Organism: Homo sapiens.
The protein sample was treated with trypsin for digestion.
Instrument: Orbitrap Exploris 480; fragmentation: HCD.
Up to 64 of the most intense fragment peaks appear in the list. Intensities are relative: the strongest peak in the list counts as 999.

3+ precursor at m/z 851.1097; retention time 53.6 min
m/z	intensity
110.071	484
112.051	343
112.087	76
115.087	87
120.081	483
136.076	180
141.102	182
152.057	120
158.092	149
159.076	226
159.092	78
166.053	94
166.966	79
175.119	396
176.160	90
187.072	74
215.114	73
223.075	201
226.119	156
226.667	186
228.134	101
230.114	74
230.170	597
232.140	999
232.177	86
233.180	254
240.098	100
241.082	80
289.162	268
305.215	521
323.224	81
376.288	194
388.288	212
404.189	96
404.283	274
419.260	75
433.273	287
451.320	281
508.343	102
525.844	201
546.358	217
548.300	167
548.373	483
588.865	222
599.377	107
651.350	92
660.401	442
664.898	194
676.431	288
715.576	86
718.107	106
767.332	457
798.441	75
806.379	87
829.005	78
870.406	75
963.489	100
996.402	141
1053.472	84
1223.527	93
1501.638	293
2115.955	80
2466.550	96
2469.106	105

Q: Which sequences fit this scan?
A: (tmtpro)-VVK(tmtpro)DFMVQGGDFSEGN(deam)GR
Confidence in the match: almost certain
Other possibilities: none close

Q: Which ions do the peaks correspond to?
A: 232.140 = y2 | 305.215 = intact tag | 120.081 = imm(F) | 767.332 = y7 | 175.119 = y1 | 1501.638 = y14 | 404.283 = b1 | 525.844 = b4 2+ | 664.898 = b6 2+ | 376.288 = a1 | 158.092 = y1-NH3 | 996.402 = y10 | 599.377 = b5 2+ | 404.189 = y4 | 1223.527 = y12 | 112.087 = imm(R-NH3) | 215.114 = y2-NH3

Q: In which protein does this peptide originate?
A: Peptidyl-prolyl cis-trans isomerase G (PPIG, Q13427), residues 68 to 85.

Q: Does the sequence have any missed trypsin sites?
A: Missed cleavage count: 1; located after K3.

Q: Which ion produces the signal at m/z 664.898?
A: m/z 664.898 = b6 2+; the first 6 residues (VVKDFM), charge 2+.